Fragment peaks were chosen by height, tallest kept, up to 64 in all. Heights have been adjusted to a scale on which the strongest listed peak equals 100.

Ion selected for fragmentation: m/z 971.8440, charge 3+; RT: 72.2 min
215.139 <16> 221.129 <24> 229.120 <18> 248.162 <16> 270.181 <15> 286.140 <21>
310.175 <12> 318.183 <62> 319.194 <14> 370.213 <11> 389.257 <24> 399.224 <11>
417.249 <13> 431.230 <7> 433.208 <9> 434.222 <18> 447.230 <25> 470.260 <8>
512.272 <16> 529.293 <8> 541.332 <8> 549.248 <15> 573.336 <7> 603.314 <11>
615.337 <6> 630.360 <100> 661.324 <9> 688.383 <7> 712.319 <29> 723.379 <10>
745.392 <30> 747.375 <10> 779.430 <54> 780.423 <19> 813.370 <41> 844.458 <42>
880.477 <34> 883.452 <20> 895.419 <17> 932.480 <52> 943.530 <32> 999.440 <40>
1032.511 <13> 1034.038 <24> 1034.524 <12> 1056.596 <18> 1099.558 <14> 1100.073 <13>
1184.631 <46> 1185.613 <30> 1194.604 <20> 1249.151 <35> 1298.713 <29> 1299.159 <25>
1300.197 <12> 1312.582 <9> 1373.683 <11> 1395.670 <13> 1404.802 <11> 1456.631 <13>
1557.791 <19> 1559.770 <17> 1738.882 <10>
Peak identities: 630.360 y7; 318.183 b3; 779.430 y16(2+); 1184.631 y24(2+); 844.458 y9; 1249.151 y25(2+); 943.530 y10; 745.392 y8; 1298.713 y13; 447.230 int. LMTT; 389.257 y4; 1034.038 y21(2+); 286.140 int. VEG; 883.452 y18(2+); 229.120 int. VE; 1056.596 y11; 270.181 int. GIV; 1099.558 y22(2+); 417.249 b4; 603.314 b6; 399.224 int. GIVE; 370.213 int. GPSK; 573.336 y6
Leading candidate: FGIVEGLMTTVHASTANQLVVDGPSKGGK [firm, 99%]
Modified residues: none
Elemental formula: C127H209N35O41S
Calculated monoisotopic mass: 2912.5066 Da
Precursor mass error: +1.2 ppm
Share of listed intensity explained: 50%
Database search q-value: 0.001
Taxon: Plasmodium falciparum
Order not fixed by the main ion series: F1-I3, T9-V11, H12-A13, S14-A16, N17-Q18, P24-S25, K26-K29

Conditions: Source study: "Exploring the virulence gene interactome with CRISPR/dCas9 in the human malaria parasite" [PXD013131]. The material is from Plasmodium falciparum 3D7. Recorded for this sample: strain: 3D7. Peptides were produced with trypsin as the protease. The peptide ions were fragmented by HCD; the mass spectrometer was Q Exactive HF-X.